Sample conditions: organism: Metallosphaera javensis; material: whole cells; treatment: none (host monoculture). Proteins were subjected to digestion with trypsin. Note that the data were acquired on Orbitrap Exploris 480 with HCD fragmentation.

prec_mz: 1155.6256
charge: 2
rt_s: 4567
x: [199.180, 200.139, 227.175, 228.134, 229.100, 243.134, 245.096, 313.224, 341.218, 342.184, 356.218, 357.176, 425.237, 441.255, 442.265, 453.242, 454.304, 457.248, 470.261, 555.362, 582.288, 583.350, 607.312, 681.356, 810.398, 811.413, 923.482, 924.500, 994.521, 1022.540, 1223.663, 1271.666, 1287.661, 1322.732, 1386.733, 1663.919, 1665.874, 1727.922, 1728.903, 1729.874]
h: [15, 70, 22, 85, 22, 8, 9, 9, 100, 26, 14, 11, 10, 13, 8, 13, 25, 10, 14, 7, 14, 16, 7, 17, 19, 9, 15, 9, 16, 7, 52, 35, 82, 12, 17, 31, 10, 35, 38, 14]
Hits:
#1 NILLEPMIVPGGGAIEVELAM(+15.99)K - 90%
Modifications: oxidation on M21
Elemental formula: C103H176N24O31S2
Theoretical neutral mass: 2309.2375 Da
Precursor mass error: -0.4 ppm
Share of listed intensity explained: 70%
Cleavages seen: 7 of 21
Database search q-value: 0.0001
Precursor neutral mass: 2309.237 Da
Order taken from the database: N1-I2, P6-I8, P10-V17, E18-K22
Marked peaks: 199.180 = int IL-CO | 200.139 = a2 | 227.175 = int IL | 228.134 = b2 | 229.100 = int PM | 243.134 = int LE | 313.224 = a3 | 341.218 = b3 | 342.184 = int PMI | 356.218 = int LLE | 441.255 = int PMIV | 454.304 = b4 | 583.350 = b5 | 607.312 = y5 | 1223.663 = y13-CH4SO | 1287.661 = y13 | 1322.732 = y14-CH4SO | 1386.733 = y14 | 1663.919 = y17-CH4SO | 1727.922 = y17